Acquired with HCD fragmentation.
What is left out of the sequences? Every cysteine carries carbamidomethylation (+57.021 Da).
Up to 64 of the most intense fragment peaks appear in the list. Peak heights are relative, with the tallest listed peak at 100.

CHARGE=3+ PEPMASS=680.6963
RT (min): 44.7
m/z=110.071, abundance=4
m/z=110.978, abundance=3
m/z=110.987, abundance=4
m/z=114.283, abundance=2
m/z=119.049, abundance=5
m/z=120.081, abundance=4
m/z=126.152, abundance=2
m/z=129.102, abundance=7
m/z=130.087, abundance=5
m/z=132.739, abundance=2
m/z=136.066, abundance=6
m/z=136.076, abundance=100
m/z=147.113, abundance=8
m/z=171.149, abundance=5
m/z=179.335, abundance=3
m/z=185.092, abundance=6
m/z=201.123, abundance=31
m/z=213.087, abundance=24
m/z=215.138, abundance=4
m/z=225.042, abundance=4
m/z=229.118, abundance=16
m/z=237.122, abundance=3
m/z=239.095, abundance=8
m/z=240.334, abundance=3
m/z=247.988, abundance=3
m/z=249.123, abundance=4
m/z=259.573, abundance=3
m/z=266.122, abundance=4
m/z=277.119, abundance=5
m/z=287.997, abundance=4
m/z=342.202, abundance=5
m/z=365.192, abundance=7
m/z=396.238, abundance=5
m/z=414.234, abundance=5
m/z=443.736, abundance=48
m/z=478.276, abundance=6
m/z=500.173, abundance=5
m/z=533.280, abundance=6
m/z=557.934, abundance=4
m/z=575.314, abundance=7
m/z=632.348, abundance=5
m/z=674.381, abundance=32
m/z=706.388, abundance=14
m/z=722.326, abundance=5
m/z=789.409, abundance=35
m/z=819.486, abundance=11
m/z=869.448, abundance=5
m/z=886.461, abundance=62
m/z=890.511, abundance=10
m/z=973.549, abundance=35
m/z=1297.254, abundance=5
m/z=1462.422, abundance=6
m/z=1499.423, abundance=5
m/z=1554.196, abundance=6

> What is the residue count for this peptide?
The peptide has 18 residues.

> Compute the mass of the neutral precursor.
The neutral mass is 2039.067 Da, from (m/z − 1.00728) × 3.

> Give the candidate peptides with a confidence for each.
DLIVHQLATYPDVNNSIK
Match confidence: 0.99

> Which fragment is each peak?
147.113 y1 +K, 575.314 y5, 674.381 y6 +V, 789.409 y7 +D, 886.461 y8 +P, 443.736 y8++, 229.118 b2 +DL, 342.202 b3 +I, 706.388 b6 +VHQ, 890.511 b8 +LA, 129.102 y1-H2O, 130.087 y1-NH3, 973.549 b9-H2O, 201.123 a2, 185.092 int(PD-CO), 213.087 int(PD), 266.122 int(HQ), 365.192 int(VHQ), 414.234 int(QLAT), 478.276 int(IVHQ), 110.071 imm H, 136.076 imm Y

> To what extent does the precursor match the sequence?
Compared with the calculated m/z (680.6969), the error amounts to -0.8 ppm.

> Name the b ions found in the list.
b2, b3, b6 and b8.

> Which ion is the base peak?
m/z 136.076 is assigned as imm Y, that is, the immonium ion of tyrosine.